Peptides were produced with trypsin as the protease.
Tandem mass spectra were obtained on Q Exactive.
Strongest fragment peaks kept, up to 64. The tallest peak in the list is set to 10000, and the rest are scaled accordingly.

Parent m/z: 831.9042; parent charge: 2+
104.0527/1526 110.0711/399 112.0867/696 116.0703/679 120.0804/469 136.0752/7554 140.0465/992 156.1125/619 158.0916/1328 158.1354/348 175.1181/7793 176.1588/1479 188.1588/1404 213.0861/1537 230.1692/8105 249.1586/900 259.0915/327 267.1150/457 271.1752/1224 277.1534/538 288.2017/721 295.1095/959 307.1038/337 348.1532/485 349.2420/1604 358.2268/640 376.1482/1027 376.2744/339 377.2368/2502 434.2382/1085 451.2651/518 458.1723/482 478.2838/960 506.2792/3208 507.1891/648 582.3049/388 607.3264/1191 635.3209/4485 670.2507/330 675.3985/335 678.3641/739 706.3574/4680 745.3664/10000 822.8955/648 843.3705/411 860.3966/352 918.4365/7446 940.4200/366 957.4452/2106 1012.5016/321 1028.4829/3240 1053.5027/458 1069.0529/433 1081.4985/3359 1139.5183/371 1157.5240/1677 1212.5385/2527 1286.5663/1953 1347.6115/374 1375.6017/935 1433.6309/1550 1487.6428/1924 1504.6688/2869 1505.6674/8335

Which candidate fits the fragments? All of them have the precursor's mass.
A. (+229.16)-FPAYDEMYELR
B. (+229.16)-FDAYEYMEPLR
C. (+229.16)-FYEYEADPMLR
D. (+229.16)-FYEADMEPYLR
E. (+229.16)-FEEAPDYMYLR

The answer is E.

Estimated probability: 99%
What each peak is: {"Imm-M": 104.0527, "Imm-R-NH3": 112.0867, "Imm-F": 120.0804, "Imm-Y": 136.0752, "y1-NH3": 158.0916, "y1": 175.1181, "PD internal": 213.0861, "intact tag": 230.1692, "YL-CO internal": 249.1586, "EE internal": 259.0915, "YM-CO internal": 267.1150, "y2-NH3": 271.1752, "YL internal": 277.1534, "y2": 288.2017, "YM internal": 295.1095, "a1": 349.2420, "PDY internal": 376.1482, "b1": 377.2368, "y3-NH3": 434.2382, "y3": 451.2651, "YMY internal": 458.1723, "a2": 478.2838, "b2": 506.2792, "PDYM internal": 507.1891, "y4": 582.3049, "a3": 607.3264, "b3": 635.3209, "PDYMY internal": 670.2507, "a4": 678.3641, "b4": 706.3574, "y5": 745.3664, "parent-H2O^2": 822.8955, "y6-NH3": 843.3705, "y6": 860.3966, "b6": 918.4365, "y7-NH3": 940.4200, "y7": 957.4452, "y8": 1028.4829, "a7": 1053.5027, "b7": 1081.4985, "y9-H2O": 1139.5183, "y9": 1157.5240, "b8": 1212.5385, "y10": 1286.5663, "a9": 1347.6115, "b9": 1375.6017}